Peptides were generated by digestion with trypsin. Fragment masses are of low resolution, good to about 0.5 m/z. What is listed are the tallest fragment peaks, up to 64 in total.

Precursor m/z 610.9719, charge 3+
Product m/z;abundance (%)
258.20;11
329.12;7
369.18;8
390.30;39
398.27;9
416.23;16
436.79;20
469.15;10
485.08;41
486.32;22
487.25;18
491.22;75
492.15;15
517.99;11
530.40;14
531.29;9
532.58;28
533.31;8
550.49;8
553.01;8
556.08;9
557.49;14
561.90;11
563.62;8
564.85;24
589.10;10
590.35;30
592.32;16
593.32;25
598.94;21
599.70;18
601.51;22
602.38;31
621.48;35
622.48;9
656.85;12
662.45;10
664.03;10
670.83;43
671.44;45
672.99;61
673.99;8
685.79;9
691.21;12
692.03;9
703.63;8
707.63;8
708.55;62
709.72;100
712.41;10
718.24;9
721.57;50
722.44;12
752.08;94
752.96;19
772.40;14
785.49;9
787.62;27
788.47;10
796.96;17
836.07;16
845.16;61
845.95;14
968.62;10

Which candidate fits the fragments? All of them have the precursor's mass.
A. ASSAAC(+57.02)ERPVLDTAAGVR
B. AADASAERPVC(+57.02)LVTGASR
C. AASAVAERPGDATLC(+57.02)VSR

B, AADASAERPVC(+57.02)LVTGASR.

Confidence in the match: 99%
Identified fragments:
y4 390.30
y5 491.22
y6 590.35
y7 703.63
y10^2+ 530.40
y12^2+ 672.99
y13^2+ 708.55
y14^2+ 752.08
y15^2+ 787.62
y16^2+ 845.16
b3 258.20
b4 329.12
b5 416.23
b8 772.40
b10 968.62
b10^2+ 485.08
b11^2+ 564.85
b12^2+ 621.48
b13^2+ 670.83
b14^2+ 721.57
b16^2+ 785.49
b5-H2O 398.27
b6-H2O 469.15
y5 M+1 492.15